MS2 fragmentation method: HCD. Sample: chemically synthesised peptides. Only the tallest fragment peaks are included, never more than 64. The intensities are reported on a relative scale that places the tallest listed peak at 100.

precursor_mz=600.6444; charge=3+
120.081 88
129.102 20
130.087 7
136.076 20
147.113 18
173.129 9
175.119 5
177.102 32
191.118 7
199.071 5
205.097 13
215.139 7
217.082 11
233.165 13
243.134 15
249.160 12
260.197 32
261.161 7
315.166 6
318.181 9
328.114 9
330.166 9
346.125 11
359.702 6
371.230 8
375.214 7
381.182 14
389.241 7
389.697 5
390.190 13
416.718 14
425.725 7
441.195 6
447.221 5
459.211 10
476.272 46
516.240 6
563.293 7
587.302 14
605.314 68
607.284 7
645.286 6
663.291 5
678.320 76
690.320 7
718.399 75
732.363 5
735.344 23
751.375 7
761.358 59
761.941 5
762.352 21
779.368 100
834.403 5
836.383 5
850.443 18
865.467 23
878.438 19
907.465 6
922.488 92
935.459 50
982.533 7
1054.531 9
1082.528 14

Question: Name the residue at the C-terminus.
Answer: It is lysine (K).

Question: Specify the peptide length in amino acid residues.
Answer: 16 residues long.

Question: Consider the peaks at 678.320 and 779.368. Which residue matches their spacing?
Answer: The interval measures 101.048 and matches threonine (T), residue mass 101.048.

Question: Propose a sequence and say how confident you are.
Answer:
1. AFRSTDTVGFLESELK, probability 0.99

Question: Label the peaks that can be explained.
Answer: 120.08 imm. F, 129.10 y(1)-18, 130.09 y(1)-17, 147.11 y(1), 177.10 internal-GF-28, 191.12 a(2), 199.07 internal-TD-18, 205.10 internal-GF, 215.14 internal-LE-28, 217.08 internal-TD, 233.17 internal-FL-28, 243.13 internal-LE, 260.20 y(2), 261.16 internal-FL, 318.18 internal-GFL, 328.11 internal-ESE-18, 330.17 internal-LES, 346.13 internal-ESE, 359.70 y(6)(2+), 371.23 y(3)-18, 375.21 b(3), 381.18 b(7)-18(2+), 389.24 y(3), 390.19 b(7)(2+), 447.22 internal-GFLE, 459.21 internal-LESE, 476.27 y(4), 563.29 b(5), 587.30 y(5)-18, 605.31 y(5), 678.32 b(6), 718.40 y(6), 751.38 a(7), 761.36 b(7)-18, 779.37 b(7), 850.44 a(8), 865.47 y(7), 878.44 b(8), 907.47 a(9), 922.49 y(8), 935.46 b(9), 1054.53 a(10), 1082.53 b(10)

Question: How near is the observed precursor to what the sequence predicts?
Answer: The error is +0.7 ppm relative to the theoretical m/z of 600.6440.